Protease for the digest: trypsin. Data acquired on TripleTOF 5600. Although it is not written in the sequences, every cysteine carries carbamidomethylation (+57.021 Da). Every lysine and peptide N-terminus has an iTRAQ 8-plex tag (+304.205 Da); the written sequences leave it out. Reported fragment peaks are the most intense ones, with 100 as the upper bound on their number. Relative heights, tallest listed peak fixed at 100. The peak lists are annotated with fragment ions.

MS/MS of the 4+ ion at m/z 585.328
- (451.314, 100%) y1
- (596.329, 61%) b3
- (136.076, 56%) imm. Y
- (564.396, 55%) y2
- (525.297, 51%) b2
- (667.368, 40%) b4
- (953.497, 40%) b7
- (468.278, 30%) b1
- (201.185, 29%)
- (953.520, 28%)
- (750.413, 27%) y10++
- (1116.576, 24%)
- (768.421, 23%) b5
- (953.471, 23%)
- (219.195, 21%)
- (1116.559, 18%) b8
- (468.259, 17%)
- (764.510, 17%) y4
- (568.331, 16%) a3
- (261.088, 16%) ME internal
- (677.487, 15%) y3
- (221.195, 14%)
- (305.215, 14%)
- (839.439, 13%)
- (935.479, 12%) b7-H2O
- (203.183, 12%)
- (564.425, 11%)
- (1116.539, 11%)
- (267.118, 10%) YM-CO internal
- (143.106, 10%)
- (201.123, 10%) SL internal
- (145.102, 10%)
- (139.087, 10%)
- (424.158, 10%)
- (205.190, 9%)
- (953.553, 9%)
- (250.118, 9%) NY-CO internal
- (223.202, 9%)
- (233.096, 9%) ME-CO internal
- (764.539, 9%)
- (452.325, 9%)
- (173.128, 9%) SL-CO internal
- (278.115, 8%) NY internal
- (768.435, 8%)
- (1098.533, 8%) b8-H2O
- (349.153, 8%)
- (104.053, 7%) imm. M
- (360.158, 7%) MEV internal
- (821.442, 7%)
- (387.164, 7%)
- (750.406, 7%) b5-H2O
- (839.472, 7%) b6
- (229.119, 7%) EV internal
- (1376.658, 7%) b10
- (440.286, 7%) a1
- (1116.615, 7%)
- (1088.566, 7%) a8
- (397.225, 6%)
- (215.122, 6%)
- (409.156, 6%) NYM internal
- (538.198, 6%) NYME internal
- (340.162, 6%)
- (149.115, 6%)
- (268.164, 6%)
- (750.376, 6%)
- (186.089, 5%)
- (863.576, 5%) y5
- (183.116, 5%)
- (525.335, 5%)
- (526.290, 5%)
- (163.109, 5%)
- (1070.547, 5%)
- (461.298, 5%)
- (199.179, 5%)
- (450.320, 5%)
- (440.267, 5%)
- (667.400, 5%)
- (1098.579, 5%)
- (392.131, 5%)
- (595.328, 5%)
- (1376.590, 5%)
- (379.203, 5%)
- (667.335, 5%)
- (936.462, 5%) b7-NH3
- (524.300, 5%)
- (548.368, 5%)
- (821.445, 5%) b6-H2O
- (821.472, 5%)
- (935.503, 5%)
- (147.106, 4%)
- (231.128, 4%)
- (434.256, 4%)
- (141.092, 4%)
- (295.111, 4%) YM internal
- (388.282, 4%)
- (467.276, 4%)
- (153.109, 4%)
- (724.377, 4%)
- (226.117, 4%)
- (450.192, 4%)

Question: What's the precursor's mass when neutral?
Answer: With 1.00728 as the proton mass, (m/z − 1.00728) × 4 = 2337.283 Da.

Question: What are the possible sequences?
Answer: YGAATANYMEVVSLLK
Match confidence: 99%
Next best: none close

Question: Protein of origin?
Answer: Glycerol-3-phosphate dehydrogenase, mitochondrial (GPD2, A0ABI7ZWU8), residues 276 to 291.

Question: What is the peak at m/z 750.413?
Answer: Identity of m/z 750.413: y10++ - the last 10 residues (NYMEVVSLLK), charge 2+.

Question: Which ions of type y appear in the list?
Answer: y1, y2, y3, y4, y5 and y10.